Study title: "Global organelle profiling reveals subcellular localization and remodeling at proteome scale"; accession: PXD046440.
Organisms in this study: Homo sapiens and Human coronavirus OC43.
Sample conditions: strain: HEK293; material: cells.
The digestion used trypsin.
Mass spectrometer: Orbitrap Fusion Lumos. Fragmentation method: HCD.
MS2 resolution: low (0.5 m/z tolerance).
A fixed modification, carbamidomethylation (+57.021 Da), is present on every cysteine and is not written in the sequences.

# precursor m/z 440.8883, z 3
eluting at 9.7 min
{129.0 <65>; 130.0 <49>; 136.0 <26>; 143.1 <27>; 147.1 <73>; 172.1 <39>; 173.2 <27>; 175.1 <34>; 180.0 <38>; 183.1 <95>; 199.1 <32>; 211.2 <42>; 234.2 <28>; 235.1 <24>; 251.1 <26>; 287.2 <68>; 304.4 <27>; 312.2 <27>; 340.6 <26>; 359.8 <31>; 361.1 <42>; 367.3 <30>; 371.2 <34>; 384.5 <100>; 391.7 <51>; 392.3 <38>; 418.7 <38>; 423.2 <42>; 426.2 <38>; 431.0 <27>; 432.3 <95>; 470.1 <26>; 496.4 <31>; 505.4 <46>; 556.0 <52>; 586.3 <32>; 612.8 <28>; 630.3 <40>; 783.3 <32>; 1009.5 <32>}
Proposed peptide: PLTSADEHVHSK
Chance of being right: 99%
PTMs: none
Chemical formula: C56H89N17O20
Monoisotopic mass: 1319.6470 Da
Precursor mass error: -3.0 ppm
Explained intensity: 34%
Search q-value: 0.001
Source protein: Centrosomal protein of 170 kDa (CEP170, Q5SW79)
Location: 1056-1067
Species: Homo sapiens
Observed mass: 1319.643 Da
Specificity: one end was not made by the enzyme
Order not fixed by the main ion series: P1-L2, S4-E7, H8-V9
Explained peaks: y1 = 147.1, a2 = 183.1, b2 = 211.2, y2 = 234.2, y5++ = 304.4, b3 = 312.2, y3 = 371.2, b11+++ = 392.3, y7++ or b8++ = 426.2, y4 or b5 = 470.1, y9++ = 505.4, y10++ = 556.0, y9 = 1009.5